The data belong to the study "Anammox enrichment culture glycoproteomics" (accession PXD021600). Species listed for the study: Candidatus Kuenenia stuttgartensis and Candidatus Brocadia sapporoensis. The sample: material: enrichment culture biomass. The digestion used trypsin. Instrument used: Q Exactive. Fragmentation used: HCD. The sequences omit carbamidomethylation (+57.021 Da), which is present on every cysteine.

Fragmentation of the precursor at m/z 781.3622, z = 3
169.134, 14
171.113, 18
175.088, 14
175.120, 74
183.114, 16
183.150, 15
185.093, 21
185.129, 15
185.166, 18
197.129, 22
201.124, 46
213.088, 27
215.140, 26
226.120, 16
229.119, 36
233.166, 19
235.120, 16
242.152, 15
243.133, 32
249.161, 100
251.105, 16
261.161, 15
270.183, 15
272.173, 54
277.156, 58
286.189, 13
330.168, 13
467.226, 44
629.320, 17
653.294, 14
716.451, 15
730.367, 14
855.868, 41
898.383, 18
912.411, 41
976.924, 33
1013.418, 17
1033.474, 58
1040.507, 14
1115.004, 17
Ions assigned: 175.120 [y1 +R], 467.226 [y3 +YE], 653.294 [y5 +AD], 898.383 [y7 +NM], 1013.418 [y8 +D], 855.868 [y14++], 912.411 [y15++ +L], 976.924 [y16++ +E], 1033.474 [y17++ +L], 1115.004 [y18++ +Y], 277.156 [b2 +IY], 249.161 [a2], 215.140 [internal LE-CO], 243.133 [internal LE]
Top hit: IYLELPRPTMDDNMADYER, 0.90
Formula: C101H156N26O34S2
Monoisotopic mass: 2341.0719 Da
Precursor mass error: -3.0 ppm
Intensity explained: 53%
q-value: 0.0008
Protein: Conserved hypothetical iron sulfur / metal binding protein part of the CODH/ACS complex (KsCSTR_09710, Q1PYX4)
Observed mass: 2341.065 Da